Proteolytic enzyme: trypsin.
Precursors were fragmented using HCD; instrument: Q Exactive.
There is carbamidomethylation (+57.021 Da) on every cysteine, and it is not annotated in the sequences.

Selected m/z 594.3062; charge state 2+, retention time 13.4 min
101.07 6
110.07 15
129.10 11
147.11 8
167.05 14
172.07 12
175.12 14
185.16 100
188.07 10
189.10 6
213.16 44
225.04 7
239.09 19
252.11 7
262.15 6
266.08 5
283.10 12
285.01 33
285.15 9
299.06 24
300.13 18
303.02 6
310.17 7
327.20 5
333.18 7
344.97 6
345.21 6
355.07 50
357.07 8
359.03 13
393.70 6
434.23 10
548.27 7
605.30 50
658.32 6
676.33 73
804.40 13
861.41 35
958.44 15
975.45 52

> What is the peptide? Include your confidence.
1. VLNGQAGNTASR: very strong, 99%

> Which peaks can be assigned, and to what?
101.07 -> immonium Q, 172.07 -> int NG, 175.12 -> y_1+, 185.16 -> a_2+, 213.16 -> b_2+, 262.15 -> y_2+, 285.15 -> int LNG, 300.13 -> int NGQ, 310.17 -> b_3-NH3+, 327.20 -> b_3+, 333.18 -> y_3+, 393.70 -> y_8-H2O++, 434.23 -> y_4+, 548.27 -> y_5+, 605.30 -> y_6+, 658.32 -> y_7-H2O+, 676.33 -> y_7+, 804.40 -> y_8+, 861.41 -> y_9+, 975.45 -> y_10+